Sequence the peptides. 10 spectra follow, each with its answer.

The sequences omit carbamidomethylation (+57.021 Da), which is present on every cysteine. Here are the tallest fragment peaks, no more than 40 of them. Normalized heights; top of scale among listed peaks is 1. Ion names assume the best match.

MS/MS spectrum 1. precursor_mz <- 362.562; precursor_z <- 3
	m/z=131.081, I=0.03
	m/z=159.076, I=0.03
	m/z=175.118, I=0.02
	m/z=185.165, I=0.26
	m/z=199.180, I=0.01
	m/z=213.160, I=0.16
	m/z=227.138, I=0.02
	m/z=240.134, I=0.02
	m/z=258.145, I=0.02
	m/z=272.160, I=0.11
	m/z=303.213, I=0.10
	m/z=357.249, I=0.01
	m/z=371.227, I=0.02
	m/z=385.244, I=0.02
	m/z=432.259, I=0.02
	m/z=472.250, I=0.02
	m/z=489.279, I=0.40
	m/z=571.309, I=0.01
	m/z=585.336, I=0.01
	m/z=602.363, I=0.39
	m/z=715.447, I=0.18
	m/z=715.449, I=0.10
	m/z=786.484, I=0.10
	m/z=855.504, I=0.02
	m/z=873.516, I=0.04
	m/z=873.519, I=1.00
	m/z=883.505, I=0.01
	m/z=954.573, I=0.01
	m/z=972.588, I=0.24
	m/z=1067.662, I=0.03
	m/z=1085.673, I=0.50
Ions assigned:
175.118  y1
303.213  y2
432.259  y3
489.279  y4
602.363  y5
715.447  y6
786.484  y7
873.516  y8
972.588  y9
213.160  b2
371.227  b4
472.250  y4-NH3
585.336  y5-NH3
855.504  y8-H2O
954.573  y9-H2O
185.165  a2
1085.673  precursor
131.081  int SA-CO
159.076  int SA
240.134  int EK-H2O
258.145  int EK
272.160  int SAL
385.244  int SALL
Best candidate: LVSALLGEKR - 99%
Chemical formula: C48H88N14O14
Share of listed intensity explained: 69%
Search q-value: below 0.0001

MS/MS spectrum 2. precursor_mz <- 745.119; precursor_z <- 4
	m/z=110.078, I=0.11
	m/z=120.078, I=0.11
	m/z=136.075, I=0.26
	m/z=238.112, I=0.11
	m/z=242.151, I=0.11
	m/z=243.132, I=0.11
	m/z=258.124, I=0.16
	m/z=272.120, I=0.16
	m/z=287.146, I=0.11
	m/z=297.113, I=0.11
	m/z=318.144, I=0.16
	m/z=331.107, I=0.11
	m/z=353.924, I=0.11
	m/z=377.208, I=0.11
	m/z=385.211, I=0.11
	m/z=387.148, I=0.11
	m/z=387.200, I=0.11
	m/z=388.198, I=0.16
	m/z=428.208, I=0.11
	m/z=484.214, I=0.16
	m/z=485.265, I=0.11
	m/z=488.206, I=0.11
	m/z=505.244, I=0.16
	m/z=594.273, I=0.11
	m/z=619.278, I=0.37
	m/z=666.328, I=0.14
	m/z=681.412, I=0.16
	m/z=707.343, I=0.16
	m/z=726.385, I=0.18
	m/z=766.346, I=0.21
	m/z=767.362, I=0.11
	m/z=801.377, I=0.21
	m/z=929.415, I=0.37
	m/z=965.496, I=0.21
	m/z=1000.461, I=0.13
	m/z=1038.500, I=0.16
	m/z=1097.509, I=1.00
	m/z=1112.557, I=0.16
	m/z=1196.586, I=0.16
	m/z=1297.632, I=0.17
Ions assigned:
505.244  y4
619.278  y5
766.346  y6
929.415  y7
1000.461  y8
1097.509  y9
1196.586  y10
1297.632  y11
488.206  y4-NH3
484.214  b5-H2O
801.377  b8-H2O
136.075  immonium Y
Best candidate: ETAEAFLGYTVTNAVITVPAYFNDSQR - 90%
Chemical formula: C134H201N33O44
Share of listed intensity explained: 48%
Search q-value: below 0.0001

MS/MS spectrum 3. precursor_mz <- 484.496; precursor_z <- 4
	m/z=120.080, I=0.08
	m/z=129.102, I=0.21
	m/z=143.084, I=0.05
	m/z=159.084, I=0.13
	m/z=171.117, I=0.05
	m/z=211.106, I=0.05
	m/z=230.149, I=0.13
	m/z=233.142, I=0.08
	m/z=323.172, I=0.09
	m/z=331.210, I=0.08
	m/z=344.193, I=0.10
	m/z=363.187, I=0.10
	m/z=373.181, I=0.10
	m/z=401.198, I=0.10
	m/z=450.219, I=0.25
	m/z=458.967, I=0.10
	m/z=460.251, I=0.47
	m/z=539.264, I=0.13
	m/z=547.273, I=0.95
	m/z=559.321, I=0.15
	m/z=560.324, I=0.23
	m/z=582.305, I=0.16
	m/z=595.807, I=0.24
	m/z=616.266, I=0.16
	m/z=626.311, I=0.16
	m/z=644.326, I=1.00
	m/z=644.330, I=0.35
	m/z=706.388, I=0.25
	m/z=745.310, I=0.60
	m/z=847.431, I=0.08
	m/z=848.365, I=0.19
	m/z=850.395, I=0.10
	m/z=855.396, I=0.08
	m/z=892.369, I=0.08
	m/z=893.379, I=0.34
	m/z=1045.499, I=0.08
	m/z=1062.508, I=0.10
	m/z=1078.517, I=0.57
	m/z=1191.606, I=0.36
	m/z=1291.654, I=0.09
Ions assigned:
363.187  y3
450.219  y4
547.273  y5
644.326  y6
230.149  b2
344.193  b3
539.264  b9(2+)
595.807  b10(2+)
1291.654  b11
129.102  y1-H2O
626.311  y6-H2O
Best candidate: TKNPPHCLEITPPSSEK - 99%
Chemical formula: C83H135N23O28S
Share of listed intensity explained: 39%
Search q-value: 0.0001

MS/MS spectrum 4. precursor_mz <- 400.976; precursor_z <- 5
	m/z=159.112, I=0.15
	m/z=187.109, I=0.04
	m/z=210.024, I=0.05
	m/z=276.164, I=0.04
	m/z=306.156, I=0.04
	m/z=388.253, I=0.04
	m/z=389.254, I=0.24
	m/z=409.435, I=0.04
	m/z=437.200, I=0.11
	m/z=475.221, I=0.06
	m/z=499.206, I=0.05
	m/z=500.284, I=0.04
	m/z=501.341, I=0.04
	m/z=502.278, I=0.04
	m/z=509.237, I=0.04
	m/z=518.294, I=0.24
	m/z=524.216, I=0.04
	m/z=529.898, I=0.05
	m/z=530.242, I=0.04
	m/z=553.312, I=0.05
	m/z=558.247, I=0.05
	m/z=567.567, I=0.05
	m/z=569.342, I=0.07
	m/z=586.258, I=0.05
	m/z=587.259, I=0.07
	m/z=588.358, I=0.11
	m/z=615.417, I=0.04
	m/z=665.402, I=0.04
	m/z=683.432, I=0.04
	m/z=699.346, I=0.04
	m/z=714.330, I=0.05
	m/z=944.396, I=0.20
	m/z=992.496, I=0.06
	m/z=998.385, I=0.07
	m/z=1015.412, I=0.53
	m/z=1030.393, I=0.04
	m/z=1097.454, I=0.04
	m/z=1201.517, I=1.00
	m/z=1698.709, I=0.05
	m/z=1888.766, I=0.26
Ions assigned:
306.156  y2
437.200  y3
1030.393  y8
529.898  y12(3+)
944.396  y15(2+)
1698.709  y13-NH3
Best candidate: IGDQWDKQHDM[+15.9949]GHMMR - 85%
Chemical formula: C82H125N27O26S3
Share of listed intensity explained: 11%
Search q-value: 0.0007

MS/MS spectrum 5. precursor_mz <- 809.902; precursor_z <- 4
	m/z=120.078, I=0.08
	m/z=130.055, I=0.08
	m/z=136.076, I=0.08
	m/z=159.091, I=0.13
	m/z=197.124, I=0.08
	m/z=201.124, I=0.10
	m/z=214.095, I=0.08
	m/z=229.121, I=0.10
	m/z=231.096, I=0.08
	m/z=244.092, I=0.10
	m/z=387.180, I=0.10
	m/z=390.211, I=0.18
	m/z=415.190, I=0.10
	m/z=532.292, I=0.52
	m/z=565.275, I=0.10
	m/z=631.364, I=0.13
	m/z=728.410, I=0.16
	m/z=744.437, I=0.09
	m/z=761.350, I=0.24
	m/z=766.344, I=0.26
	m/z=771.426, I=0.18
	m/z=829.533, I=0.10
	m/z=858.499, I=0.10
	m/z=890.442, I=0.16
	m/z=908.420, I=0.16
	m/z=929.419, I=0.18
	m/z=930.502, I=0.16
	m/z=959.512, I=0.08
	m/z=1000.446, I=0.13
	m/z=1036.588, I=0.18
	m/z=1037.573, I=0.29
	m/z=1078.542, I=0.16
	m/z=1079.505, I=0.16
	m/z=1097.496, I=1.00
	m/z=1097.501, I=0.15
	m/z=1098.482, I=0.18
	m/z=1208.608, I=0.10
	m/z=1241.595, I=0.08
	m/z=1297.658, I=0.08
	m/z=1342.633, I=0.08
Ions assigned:
390.211  y3
766.344  y6
929.419  y7
1000.446  y8
1097.501  y9
761.350  b7
908.420  b8
1078.542  b10
1241.595  b11
1342.633  b12
1079.505  y9-H2O
120.078  immonium F
136.076  immonium Y
Best candidate: MKETAEAFLGYTVTNAVITVPAYFNDSQR - 90%
Chemical formula: C145H222N36O46S
Share of listed intensity explained: 30%
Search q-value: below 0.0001

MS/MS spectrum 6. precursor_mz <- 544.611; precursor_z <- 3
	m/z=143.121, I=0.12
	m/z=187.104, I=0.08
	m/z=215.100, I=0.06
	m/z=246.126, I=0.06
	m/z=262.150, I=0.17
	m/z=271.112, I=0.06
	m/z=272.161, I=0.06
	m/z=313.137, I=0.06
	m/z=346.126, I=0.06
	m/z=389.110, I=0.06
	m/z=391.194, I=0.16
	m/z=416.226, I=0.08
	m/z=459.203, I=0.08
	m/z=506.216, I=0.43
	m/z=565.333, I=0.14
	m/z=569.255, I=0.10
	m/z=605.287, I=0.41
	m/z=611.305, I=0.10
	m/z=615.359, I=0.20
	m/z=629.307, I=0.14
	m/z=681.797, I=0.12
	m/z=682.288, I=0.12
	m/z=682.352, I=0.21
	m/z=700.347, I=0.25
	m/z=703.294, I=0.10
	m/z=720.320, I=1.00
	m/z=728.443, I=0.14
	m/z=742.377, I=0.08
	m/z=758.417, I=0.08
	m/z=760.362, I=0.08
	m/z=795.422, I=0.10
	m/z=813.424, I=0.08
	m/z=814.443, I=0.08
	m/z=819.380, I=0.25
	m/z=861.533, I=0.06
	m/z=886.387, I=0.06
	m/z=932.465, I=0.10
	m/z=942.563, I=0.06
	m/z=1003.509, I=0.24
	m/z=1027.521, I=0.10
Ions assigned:
262.150  y2
391.194  y3
506.216  y4
605.287  y5
720.320  y6
819.380  y7
932.465  y8
1003.509  y9
272.161  b3
629.307  b6
700.347  b7
813.424  b8
1027.521  b10
703.294  y6-NH3
611.305  b6-H2O
682.352  b7-H2O
795.422  b8-H2O
215.100  int VD
346.126  int TDE
459.203  int LTDE
Best candidate: GLTDELALVDVDESR - 99%
Chemical formula: C68H114N18O28
Share of listed intensity explained: 69%
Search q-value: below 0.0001

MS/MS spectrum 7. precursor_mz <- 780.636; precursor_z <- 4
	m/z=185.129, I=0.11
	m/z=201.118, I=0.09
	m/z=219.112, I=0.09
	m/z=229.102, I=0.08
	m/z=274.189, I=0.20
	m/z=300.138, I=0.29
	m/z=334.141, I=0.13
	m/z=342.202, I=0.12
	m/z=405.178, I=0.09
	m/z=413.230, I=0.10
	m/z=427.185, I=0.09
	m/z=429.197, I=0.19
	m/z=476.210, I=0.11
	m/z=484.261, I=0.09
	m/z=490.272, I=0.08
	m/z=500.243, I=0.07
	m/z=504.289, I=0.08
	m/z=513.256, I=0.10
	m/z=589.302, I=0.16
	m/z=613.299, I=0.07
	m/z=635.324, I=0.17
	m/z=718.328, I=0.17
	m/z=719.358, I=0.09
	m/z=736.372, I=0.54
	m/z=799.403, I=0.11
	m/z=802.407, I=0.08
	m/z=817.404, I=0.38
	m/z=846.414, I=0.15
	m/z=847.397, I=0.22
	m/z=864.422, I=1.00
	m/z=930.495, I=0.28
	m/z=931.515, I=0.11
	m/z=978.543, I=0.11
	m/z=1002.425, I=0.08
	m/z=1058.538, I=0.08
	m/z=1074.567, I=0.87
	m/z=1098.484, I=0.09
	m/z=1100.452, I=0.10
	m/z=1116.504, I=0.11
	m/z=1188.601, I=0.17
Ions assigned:
274.189  y2
635.324  y5
736.372  y6
864.422  y7
1074.567  y9
1188.601  y10
219.112  b2
405.178  b4
476.210  b5
589.302  b6
718.328  b7
817.404  b8
930.495  b9
846.414  y7-H2O
847.397  y7-NH3
799.403  b8-H2O
185.129  int AL
229.102  int PM
300.138  int PMA
334.141  int FAD
342.202  int LEV
429.197  int DALE
484.261  int PMALA
613.299  int PMALAE
Best candidate: AFADALEVIPMALAENSGMNPIQTMTEVR - 90%
Chemical formula: C134H219N35O44S3
Share of listed intensity explained: 80%
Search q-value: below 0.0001

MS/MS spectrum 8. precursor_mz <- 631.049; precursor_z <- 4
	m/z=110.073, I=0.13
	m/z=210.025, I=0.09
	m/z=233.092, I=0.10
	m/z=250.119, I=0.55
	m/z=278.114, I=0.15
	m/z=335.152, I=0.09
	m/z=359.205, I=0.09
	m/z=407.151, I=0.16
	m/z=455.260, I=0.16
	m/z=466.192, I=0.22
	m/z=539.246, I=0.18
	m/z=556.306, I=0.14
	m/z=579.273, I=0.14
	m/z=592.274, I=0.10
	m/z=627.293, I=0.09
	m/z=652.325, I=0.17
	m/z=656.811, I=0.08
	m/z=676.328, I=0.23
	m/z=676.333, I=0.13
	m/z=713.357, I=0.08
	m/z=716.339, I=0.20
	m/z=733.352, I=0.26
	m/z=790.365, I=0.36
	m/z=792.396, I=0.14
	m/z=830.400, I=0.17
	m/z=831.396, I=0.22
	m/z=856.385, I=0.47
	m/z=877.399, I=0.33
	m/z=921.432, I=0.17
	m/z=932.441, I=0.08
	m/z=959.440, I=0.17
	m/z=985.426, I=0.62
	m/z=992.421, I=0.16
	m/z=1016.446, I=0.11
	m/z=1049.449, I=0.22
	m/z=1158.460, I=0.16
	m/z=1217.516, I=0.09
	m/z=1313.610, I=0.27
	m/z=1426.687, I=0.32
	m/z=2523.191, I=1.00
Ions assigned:
359.205  y3
932.441  y8
592.274  y11(2+)
656.811  y12(2+)
713.357  y13(2+)
830.400  b6
959.440  b7
110.073  immonium H
Best candidate: RPFWQDEHIEGGHSNTDRPSR - 90%
Chemical formula: C107H157N37O35
Share of listed intensity explained: 11%
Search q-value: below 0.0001

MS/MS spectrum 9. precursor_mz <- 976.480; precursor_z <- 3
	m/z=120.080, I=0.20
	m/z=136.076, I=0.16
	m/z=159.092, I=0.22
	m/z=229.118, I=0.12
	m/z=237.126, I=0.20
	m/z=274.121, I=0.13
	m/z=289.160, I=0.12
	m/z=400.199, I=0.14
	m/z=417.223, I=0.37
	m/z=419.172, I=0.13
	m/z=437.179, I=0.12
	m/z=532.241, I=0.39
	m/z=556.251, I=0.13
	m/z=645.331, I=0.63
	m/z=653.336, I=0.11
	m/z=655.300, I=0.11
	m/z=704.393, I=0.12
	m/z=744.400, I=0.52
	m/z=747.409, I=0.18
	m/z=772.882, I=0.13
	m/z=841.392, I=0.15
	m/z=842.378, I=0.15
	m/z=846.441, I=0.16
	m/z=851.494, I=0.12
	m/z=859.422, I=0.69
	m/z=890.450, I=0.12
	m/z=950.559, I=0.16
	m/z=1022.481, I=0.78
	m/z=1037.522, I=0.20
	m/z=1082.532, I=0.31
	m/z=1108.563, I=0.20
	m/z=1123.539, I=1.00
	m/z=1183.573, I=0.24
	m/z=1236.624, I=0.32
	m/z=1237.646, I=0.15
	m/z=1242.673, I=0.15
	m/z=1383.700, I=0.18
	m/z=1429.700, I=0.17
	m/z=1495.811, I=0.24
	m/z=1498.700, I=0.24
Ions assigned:
289.160  y2
417.223  y3
532.241  y4
645.331  y5
744.400  y6
859.422  y7
1022.481  y8
1123.539  y9
1236.624  y10
1383.700  y11
1498.700  y12
1108.563  y18(2+)
437.179  b3
655.300  b5
1082.532  b9
1183.573  b10
1429.700  b12
772.882  b13(2+)
400.199  y3-NH3
419.172  b3-H2O
229.118  int LD
274.121  int SW
120.080  immonium F
136.076  immonium Y
159.092  immonium W
Best candidate: YSWFAGEKLTFVDFLTYDVLDQNR - 99%
Chemical formula: C138H195N31O40
Share of listed intensity explained: 77%
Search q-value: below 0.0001

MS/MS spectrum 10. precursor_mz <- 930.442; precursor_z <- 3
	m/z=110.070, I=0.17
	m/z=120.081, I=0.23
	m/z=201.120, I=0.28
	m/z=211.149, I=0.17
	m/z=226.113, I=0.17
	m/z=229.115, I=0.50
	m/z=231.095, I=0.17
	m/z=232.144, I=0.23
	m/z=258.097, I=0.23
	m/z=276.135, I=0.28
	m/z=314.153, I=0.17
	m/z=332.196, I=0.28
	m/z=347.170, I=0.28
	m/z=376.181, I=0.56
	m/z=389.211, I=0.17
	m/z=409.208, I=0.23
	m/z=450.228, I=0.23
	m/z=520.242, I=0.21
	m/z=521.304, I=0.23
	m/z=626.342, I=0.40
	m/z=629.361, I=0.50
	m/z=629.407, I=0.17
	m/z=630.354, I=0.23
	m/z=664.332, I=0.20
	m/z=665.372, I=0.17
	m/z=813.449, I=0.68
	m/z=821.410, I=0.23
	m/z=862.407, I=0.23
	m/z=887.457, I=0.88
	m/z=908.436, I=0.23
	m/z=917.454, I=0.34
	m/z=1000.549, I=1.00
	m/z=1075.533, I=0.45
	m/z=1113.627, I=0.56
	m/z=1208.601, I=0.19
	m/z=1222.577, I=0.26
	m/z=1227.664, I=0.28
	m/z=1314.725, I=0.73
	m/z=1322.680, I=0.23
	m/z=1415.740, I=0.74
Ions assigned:
332.196  y3
629.361  y6
917.454  y8
1075.533  y10
1222.577  y11
229.115  b2
376.181  b3
908.436  b8
450.228  y8-H2O(2+)
201.120  a2
120.081  immonium F
Best candidate: DLFLQGAYDTVSQEFGTCQPLSGQK - 90%
Chemical formula: C122H185N31O42S
Share of listed intensity explained: 29%
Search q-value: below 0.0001

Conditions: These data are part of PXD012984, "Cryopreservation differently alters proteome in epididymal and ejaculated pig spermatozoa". Taxonomy: Sus scrofa domesticus. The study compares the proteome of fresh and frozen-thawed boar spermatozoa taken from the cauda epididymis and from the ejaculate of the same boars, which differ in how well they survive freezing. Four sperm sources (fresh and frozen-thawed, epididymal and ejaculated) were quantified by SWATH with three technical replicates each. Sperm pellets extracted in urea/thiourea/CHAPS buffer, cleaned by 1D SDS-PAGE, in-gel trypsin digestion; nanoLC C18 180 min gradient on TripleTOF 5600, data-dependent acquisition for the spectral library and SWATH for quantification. Sample details: material: spermatozoa. Digestion was done with trypsin. Acquired on TripleTOF 5600.